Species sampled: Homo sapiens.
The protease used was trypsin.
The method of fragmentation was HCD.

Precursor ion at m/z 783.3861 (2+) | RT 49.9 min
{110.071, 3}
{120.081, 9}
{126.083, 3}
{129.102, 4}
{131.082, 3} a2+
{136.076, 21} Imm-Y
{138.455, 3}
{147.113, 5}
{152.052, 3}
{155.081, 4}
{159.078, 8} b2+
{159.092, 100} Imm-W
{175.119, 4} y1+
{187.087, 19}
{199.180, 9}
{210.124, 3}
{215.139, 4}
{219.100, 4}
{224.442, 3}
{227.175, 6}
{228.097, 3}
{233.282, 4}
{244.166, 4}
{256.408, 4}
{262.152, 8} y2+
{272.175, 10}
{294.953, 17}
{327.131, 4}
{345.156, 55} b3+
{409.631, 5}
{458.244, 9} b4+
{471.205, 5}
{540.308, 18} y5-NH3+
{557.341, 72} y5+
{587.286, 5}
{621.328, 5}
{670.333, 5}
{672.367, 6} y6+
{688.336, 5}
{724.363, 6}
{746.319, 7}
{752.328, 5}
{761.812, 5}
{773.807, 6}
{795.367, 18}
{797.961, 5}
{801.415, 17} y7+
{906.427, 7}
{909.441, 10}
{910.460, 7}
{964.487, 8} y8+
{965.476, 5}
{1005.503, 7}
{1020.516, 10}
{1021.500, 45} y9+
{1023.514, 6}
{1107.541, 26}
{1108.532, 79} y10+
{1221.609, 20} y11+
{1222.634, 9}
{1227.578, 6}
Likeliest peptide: SAWLSGYEN[Deamidated]PVVSR
Match confidence: firm
Elemental formula: C70H104N18O23 | Calculated monoisotopic mass: 1564.7522 Da | Precursor error: +3.5 ppm | Explained intensity: 61% | Cleavages seen: 10 of 13 | Protein match: Prolyl 4-hydroxylase subunit alpha-1 (P4HA1, P13674) | Order not fixed by the main ion series: S1-A2, P10-V12